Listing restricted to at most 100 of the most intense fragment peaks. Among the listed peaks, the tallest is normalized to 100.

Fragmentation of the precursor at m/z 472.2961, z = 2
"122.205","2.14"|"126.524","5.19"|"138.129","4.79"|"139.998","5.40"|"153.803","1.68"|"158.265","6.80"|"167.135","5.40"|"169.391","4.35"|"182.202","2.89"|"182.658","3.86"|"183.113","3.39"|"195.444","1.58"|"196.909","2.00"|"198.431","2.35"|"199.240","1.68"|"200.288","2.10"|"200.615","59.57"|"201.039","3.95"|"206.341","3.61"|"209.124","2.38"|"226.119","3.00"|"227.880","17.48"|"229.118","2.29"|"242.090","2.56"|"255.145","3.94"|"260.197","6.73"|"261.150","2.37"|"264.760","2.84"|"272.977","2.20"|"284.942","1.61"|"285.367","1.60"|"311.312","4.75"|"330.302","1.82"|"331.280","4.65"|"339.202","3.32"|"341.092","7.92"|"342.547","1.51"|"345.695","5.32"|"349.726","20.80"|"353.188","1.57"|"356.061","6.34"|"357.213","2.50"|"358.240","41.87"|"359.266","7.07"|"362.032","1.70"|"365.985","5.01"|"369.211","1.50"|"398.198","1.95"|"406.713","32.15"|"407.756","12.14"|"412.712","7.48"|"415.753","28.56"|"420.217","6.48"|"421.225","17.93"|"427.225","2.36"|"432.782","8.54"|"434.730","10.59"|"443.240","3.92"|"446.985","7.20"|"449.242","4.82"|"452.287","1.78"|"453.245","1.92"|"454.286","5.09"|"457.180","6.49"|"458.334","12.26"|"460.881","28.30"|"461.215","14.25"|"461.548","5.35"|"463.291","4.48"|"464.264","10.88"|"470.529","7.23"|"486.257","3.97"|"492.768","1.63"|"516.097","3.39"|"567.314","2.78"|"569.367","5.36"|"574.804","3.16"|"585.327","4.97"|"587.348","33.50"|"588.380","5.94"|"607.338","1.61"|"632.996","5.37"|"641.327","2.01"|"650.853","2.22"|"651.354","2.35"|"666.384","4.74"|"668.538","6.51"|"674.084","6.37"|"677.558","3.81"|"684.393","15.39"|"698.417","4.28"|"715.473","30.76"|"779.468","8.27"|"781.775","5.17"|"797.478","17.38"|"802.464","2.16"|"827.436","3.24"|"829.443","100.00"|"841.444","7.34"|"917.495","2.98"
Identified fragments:
- 260.197: y2
- 359.266: y3
- 458.334: y4
- 715.473: y6
- 358.240: y6 2+
- 415.753: y7 2+
- 229.118: b2
- 357.213: b3
- 486.257: b4
- 585.327: b5
- 684.393: b6
- 797.478: b7
- 569.367: y5-H2O
- 349.726: y6-NH3 2+
- 339.202: b3-H2O
- 567.314: b5-H2O
- 666.384: b6-H2O
- 779.468: b7-H2O
- 463.291: precursor-H2O 2+
Call: LDKEVVIK
Confidence: 99%
Other possibilities: n/a
Elemental formula: C43H78N10O13
Matched intensity: 27%
Backbone bonds with an ion: 7 of 7
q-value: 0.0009
Order taken from the database: none

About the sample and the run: The analysed material came from Bombyx mori. Proteins extracted, separated by SDS-PAGE, in-gel digested; peptides analysed by shotgun nanoflow LC-MS/MS on an Ettan MDLC system coupled to an LTQ-Orbitrap. Protein cleavage by trypsin. The experiment used LTQ Orbitrap as its mass spectrometer.